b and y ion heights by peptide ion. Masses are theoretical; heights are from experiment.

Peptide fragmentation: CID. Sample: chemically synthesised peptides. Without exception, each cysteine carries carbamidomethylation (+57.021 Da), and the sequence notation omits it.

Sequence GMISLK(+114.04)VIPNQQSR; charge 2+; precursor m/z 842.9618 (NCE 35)
389.185, 1 b4+
390.210, 2 y3+
502.269, 2 b5+
518.268, 2 y4+
592.331, 2 y9++
632.311, 4 y5+
648.361, 3 b11++
692.389, 7 y11++
712.390, 8 b12++
729.364, 100 y6+
744.407, 8 b6+
748.931, 3 y12++
814.451, 3 y13++
941.516, 18 y8+
956.560, 48 b8+
1053.613, 1 b9+
1183.654, 8 y9+
1295.714, 1 b11+
1296.738, 1 y10+
1383.770, 1 y11+
1423.773, 1 b12+
1510.805, 1 b13+

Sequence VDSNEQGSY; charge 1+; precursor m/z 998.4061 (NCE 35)
416.178, 3 b4+
454.193, 28 y4+
545.220, 16 b5+
583.236, 8 y5+
673.279, 40 b6+
730.300, 32 b7+
817.332, 100 b8+

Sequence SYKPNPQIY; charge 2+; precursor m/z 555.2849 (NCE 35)
182.081, 8 y1+
251.103, 4 b2+
295.165, 12 y2+
379.198, 12 b3+
408.206, 28 b7++
464.748, 100 b8++
520.277, 9 y4+
590.293, 9 b5+
731.372, 23 y6+
815.405, 28 b7+
859.467, 9 y7+
928.489, 24 b8+

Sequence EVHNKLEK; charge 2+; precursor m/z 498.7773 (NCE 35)
384.722, 52 y6++
389.239, 4 y3+
425.725, 13 b7++
434.256, 35 y7++
480.220, 100 b4+
517.334, 9 y4+
608.315, 9 b5+
631.377, 17 y5+
721.399, 4 b6+
768.436, 9 y6+
850.442, 13 b7+

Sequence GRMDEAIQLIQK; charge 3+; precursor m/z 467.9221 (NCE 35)
147.113, 10 y1+
173.089, 2 b3++
251.173, 2 y4++
275.171, 11 y2+
295.124, 1 b5++
315.203, 17 y5++
330.642, 16 b6++
345.170, 1 b3+
371.745, 15 y6++
387.184, 94 b7++
388.255, 28 y3+
407.263, 5 y7++
451.213, 46 b8++
460.197, 5 b4+
501.340, 29 y4+
507.755, 48 b9++
529.298, 8 y9++
564.298, 28 b10++
589.240, 8 b5+
594.818, 76 y10++
628.327, 99 b11++
629.398, 100 y5+
660.277, 42 b6+
742.482, 9 y6+
773.361, 13 b7+
901.420, 3 b8+
1014.504, 3 b9+